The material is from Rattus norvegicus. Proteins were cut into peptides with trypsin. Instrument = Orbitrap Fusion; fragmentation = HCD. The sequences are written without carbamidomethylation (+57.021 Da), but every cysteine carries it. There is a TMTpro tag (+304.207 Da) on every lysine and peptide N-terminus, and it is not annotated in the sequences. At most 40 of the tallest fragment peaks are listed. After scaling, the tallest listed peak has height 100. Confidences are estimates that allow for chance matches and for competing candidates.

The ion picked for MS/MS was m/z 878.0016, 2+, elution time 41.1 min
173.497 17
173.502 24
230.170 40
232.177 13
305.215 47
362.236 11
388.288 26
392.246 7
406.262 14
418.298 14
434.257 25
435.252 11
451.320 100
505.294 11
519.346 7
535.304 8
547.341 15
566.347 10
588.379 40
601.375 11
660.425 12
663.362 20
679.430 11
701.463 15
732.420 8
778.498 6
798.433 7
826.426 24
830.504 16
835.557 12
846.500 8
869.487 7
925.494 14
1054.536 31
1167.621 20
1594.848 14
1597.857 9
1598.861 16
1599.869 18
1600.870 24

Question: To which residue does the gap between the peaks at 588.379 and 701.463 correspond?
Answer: The gap comes to 113.084. The residue that fits is leucine or isoleucine (L/I), residue mass 113.084.

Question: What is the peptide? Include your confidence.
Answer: TEQYVELHK
Estimated confidence: firm, 99%

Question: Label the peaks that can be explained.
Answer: 451.320 y1, 305.215 tag ion, 588.379 y2, 1054.536 b6, 826.426 b4, 1167.621 b7, 663.362 b3, 830.504 y4, 701.463 y3, 925.494 b5, 406.262 b1, 535.304 b2, 798.433 a4, 869.487 prec-NH3^2+

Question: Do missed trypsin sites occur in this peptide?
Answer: It has none.

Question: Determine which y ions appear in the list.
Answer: y1, y2, y3 and y4.